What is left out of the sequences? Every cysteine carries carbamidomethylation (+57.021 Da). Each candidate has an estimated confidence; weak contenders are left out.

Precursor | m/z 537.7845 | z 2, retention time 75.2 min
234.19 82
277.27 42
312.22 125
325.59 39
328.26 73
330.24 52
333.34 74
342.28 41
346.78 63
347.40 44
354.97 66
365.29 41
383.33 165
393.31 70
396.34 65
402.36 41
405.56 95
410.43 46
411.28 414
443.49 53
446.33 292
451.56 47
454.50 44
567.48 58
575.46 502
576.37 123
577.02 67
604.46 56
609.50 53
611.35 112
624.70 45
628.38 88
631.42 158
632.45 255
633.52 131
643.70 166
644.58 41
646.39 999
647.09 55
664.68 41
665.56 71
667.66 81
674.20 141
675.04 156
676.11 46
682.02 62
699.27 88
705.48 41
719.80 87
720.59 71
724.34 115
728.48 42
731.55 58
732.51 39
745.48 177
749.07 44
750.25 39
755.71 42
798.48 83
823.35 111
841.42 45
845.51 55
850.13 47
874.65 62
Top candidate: EAEVAELVSK (0.90)
Mods: none | Chemical formula: C46H79N11O18 | Monoisotopic mass: 1073.5605 Da | Error: -5.6 ppm | Intensity explained: 47% | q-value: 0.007 | Precursor neutral mass: 1073.554 Da | Residues whose order the peaks leave open: E1-E3, S9-K10
Assignments: 646.39 is y6, 575.46 is y5, 411.28 is b4-H2O, 446.33 is y4, 745.48 is y7, 312.22 is b3-H2O, 576.37 is y5 isotope, 724.34 is b7-H2O, 611.35 is b6-H2O, 628.38 is y6-H2O, 234.19 is y2, 333.34 is y3, 330.24 is b3, 841.42 is b8, 728.48 is y7-NH3

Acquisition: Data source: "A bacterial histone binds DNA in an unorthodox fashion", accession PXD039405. Conditions of this sample: organism: Bdellovibrio bacteriovorus; material: cells; extract: sucrose gradient top fraction (soluble cytosolic proteins); method: LTQ Orbitrap Velos, CID, 120 min stepped gradient. Digestion was done with trypsin. Fragmentation was done with CID. Fragment m/z values are accurate only to about 0.5.